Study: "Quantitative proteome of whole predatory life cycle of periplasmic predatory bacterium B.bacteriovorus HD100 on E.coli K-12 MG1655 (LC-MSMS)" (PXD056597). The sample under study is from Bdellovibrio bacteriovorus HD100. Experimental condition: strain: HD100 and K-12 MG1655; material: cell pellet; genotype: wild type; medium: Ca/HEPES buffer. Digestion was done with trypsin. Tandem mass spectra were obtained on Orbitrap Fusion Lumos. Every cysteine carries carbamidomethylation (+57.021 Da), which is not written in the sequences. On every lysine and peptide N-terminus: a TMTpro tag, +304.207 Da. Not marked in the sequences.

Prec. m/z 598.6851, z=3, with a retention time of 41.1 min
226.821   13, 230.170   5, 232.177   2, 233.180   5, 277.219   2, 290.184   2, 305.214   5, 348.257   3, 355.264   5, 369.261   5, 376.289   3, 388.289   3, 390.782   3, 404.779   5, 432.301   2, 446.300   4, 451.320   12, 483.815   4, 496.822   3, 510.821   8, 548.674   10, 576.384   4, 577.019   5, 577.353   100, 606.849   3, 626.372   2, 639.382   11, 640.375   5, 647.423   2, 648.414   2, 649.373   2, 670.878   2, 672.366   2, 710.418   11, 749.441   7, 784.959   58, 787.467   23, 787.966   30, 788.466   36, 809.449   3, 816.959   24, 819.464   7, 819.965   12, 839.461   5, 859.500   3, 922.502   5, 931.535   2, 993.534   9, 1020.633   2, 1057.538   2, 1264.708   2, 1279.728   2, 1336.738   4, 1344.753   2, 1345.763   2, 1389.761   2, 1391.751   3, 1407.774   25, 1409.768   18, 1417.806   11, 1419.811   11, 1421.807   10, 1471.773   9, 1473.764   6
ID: KAM[+15.9949]EAGMK
Match confidence: 0.90
Could also be: none found
Modifications: oxidation on M3 | Formula: C59[13C]21H139N13[15N]6O21S2 | Calculated mass: 1793.0361 Da | Mass error: -1.5 ppm | Explained intensity: 30% | Cleavages seen: 7 of 7 | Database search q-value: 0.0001 | From protein: Small ribosomal subunit protein uS11 (rpsK, Q6MJ34) | Position in protein: 74-81 | Organism: Bdellovibrio bacteriovorus | Order not shown by the fragments: none
Fragment annotation:
- 305.214: intact tag
- 369.261: b1++
- 404.779: b2++
- 451.320: y1+
- 577.353: precursor-CH4SO+++
- 606.849: b6++
- 639.382: y3+
- 672.366: b7++
- 710.418: y4+
- 839.461: y5+
- 922.502: y6-CH4SO+
- 993.534: y7-CH4SO+
- 1020.633: b4-CH4SO+
- 1057.538: y7+
- 1279.728: b7-CH4SO+